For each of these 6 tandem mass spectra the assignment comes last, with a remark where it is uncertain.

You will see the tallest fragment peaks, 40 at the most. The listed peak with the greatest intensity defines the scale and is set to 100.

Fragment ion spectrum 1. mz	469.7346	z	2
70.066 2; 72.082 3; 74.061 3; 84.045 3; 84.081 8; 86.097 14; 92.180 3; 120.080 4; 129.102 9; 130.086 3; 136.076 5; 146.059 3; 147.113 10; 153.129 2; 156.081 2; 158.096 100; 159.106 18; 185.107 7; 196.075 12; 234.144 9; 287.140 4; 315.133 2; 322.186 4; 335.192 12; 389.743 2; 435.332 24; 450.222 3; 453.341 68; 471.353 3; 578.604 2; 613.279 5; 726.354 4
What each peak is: no ion series assigned
Proposed sequence: unidentified

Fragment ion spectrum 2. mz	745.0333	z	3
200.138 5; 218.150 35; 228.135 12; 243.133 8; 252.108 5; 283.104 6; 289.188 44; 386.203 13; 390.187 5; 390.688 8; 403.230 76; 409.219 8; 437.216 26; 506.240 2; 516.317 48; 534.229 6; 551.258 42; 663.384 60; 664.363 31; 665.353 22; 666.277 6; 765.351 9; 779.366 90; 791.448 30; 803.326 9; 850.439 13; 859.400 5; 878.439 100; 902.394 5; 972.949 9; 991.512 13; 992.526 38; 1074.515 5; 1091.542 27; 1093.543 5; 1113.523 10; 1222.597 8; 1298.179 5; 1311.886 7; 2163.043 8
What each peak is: no ion series assigned
Proposed sequence: not identified

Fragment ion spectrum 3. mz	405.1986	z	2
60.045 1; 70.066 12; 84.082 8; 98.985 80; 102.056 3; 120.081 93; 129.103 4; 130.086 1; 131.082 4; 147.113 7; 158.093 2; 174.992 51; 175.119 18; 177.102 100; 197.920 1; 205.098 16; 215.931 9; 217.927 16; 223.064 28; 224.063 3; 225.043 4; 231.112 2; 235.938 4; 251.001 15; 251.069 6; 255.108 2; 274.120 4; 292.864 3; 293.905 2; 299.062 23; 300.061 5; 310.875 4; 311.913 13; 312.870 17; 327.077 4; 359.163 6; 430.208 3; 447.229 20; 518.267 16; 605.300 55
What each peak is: 175.119 y1 +R, 447.229 y4 +NSA, 518.267 y5 +A, 605.300 y6 +S, 205.098 b2 +GF, 158.093 y1-NH3, 430.208 y4-NH3, 274.120 b3-H2O, 177.102 a2, 60.045 Imm-S, 120.081 Imm-F
Proposed sequence: GFSANSAR
Certainty: 0.80
Not ruled out: none of these, 0.20

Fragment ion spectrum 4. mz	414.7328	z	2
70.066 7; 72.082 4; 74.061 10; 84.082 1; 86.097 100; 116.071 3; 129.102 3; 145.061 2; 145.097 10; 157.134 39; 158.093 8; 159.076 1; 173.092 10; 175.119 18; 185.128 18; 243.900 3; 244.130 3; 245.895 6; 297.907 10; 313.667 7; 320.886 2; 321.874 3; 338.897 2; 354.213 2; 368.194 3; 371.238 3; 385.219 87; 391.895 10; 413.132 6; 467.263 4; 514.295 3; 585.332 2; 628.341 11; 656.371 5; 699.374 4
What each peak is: 175.119 y1 +R, 514.295 y4 +PIE, 585.332 y5 +A, 656.371 y6 +A, 173.092 b2 +TA, 244.130 b3 +A, 158.093 y1-NH3, 74.061 a1, 145.097 a2, 70.066 Imm-P, 86.097 Imm-L/I
Proposed sequence: TAAAPIER
Certainty: 0.55
Not ruled out: none of these, 0.45

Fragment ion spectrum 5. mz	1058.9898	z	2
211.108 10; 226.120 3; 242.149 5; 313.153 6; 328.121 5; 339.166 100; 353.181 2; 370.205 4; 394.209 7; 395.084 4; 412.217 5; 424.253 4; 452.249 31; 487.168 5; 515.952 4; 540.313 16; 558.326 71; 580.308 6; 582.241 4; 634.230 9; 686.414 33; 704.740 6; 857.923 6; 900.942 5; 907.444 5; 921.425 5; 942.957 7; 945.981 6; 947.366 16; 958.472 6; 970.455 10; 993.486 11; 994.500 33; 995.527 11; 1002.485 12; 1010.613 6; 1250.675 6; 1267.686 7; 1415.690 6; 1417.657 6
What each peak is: no ion series assigned
Proposed sequence: no peptide assigned

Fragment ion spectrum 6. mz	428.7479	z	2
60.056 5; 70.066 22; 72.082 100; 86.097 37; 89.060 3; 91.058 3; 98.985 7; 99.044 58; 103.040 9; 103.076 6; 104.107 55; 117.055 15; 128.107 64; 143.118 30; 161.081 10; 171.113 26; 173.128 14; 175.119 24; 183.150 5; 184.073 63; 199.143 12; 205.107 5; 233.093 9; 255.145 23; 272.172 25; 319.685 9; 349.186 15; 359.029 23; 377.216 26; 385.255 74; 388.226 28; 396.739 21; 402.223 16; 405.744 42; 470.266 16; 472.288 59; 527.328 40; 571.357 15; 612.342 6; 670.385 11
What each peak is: 175.119 y1 +R, 272.172 y2 +P, 385.255 y3 +L, 472.288 y4 +S, 171.113 b2 +AV, 255.145 y2-NH3, 143.118 a2, 199.143 VV internal, 70.066 Imm-P, 72.082 Imm-V, 86.097 Imm-L/I
Proposed sequence: AVVDSLPR
Certainty: 0.80
Not ruled out: none of these, 0.20

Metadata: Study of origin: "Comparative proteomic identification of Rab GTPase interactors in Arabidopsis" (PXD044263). The sample was obtained from Arabidopsis thaliana. Liquid-grown seedling roots treated with NAA; DTSSP crosslinking, microsome solubilisation in CHAPS, anti-GFP magnetic bead co-IP; short SDS-PAGE, in-gel trypsin digestion; C18 nanoLC 60 min gradient, Q Exactive HF, top-12 HCD. Proteins were subjected to digestion with trypsin.